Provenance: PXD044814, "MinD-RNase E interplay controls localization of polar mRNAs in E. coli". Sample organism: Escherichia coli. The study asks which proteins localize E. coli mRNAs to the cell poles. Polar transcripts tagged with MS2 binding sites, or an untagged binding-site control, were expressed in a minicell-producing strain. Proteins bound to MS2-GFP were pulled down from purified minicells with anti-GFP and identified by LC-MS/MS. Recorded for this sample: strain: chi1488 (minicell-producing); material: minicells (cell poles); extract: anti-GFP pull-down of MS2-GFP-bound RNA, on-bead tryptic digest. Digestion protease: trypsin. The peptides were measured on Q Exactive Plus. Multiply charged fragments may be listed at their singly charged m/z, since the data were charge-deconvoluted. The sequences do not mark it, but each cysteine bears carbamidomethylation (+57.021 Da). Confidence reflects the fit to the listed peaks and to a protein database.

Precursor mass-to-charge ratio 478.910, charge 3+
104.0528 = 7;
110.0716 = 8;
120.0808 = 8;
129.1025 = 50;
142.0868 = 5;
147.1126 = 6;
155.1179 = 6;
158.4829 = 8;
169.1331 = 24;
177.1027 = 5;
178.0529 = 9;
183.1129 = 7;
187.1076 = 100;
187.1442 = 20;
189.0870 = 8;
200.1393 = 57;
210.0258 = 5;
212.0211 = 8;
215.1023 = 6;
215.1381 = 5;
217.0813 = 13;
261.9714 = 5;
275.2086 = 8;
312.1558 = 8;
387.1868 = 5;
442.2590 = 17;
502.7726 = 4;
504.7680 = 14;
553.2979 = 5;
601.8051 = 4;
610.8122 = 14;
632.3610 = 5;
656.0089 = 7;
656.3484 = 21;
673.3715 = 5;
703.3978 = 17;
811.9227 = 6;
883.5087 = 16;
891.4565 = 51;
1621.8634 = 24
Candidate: DVDTLGMADIEKK
Confidence: secure, 99%
Molecular formula: C60H103N15O23S
Calculated mass: 1433.7072 Da
Bond coverage: 8 of 12
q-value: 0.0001
From protein: Dihydrolipoyllysine-residue succinyltransferase component of 2-oxoglutarate dehydrogenase complex (sucB, P0AFG7)
Species: Escherichia coli
Observed mass: 1433.708 Da
Residues the ladder does not order: D1-V2, G6-M7, D9-E11
Fragment matches: 104.0528: M immonium, 129.1025: y1-18, 147.1126: y1, 187.1076: a2, 215.1023: b2, 275.2086: y2, 387.1868: int DTLG, 502.7726: y9^2, 553.2979: y10^2, 601.8051: y11-18^2, 610.8122: y11^2, 632.3610: y5, 703.3978: y6, 891.4565: y8